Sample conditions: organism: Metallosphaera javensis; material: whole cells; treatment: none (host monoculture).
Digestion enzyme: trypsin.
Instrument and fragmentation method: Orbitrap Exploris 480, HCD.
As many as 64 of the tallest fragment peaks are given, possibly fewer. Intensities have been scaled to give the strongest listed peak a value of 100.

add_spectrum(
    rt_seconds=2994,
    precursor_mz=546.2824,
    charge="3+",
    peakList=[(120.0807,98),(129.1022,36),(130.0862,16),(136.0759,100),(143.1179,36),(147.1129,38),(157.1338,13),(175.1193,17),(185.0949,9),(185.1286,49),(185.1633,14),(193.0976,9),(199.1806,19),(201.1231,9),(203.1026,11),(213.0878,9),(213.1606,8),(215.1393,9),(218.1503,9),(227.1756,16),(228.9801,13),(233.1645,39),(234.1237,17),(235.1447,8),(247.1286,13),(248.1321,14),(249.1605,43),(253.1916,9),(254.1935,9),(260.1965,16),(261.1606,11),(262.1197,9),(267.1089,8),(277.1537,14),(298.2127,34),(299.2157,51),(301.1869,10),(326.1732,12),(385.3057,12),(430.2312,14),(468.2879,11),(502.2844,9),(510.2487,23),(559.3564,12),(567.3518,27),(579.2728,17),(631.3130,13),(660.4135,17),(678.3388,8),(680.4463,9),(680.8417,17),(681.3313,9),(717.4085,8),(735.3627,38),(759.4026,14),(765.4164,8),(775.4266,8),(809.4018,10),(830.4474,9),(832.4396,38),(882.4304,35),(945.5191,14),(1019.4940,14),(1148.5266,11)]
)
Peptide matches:
1. LYVLEHFGVSESTR (0.99)
PTMs: none
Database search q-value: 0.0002
Measured neutral mass: 1635.825 Da
Fragment ions: imm. F = 120.0807, imm. Y = 136.0759, y1 = 175.1193, a2 = 249.1605, b2 = 277.1537, y9(2+) = 510.2487, y5 = 579.2728, y11(2+) = 631.3130, y6 = 678.3388, y12(2+) = 680.8417, b12(2+) = 681.3313, y7 = 735.3627, y8 = 882.4304, y9 = 1019.4940, y10 = 1148.5266